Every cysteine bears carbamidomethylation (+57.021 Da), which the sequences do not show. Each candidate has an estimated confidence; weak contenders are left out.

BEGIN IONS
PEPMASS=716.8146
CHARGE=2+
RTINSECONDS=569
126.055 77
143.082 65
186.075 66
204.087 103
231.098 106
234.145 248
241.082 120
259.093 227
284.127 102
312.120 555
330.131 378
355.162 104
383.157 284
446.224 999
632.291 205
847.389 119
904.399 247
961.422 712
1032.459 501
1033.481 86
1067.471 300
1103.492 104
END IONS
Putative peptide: EEAAAGGGSAGEPDSK (near certain, 99%)
PTMs: none; Elemental formula: C56H89N17O27; Calculated mass: 1431.6114 Da; Mass error: +2.3 ppm; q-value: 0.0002; Precursor neutral mass: 1431.615 Da; Order not shown by the fragments: G7-A10, G11-E12, P13-D14, S15-K16
Matched peaks: 234.145 y(2); 446.224 y(4); 632.291 y(6); 904.399 y(10); 961.422 y(11); 1032.459 y(12); 1103.492 y(13); 259.093 b(2); 330.131 b(3); 241.082 b(2)-H2O; 312.120 b(3)-H2O; 383.157 b(4)-H2O; 231.098 a(2); 143.082 int. AA; 284.127 int. GEP; 355.162 int. AGEP

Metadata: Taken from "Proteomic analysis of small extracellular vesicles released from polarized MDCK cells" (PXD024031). The sample was sourced from Canis lupus familiaris. Experimental condition: strain: MDCK; material: small extracellular vesicles (100,000 g pellet) from conditioned medium; medium: culture medium without fetal bovine serum. The enzyme used for digestion was trypsin. Data were collected on Q Exactive.